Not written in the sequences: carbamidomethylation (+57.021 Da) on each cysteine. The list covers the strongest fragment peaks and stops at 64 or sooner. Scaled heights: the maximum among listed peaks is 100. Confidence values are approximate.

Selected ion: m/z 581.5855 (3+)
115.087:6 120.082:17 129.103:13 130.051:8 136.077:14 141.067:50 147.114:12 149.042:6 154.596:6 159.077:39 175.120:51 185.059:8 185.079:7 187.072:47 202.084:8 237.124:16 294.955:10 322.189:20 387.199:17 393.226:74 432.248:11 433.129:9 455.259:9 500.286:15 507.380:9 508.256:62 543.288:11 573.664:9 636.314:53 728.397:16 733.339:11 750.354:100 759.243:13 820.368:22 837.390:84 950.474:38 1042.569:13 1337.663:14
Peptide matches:
1. ADSNGNSM[Oxidation]LSNQDAFR, secure, 99%
PTMs: oxidation on M8
Error: +1.2 ppm
Backbone bonds with an ion: 9 of 15
From protein: Differentially expressed in FDCP 6 homolog (DEF6, Q9H4E7)
Peak annotations: 175.120: y1 | 322.189: y2 | 393.226: y3 | 508.256: y4 | 636.314: y5 | 750.354: y6 | 837.390: y7 | 950.474: y8 | 187.072: b2 | 820.368: y7-NH3 | 159.077: a2 | 202.084: internal SN | 120.082: imm F

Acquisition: The sample is from Homo sapiens. For digestion, trypsin was used. Fragmented by HCD.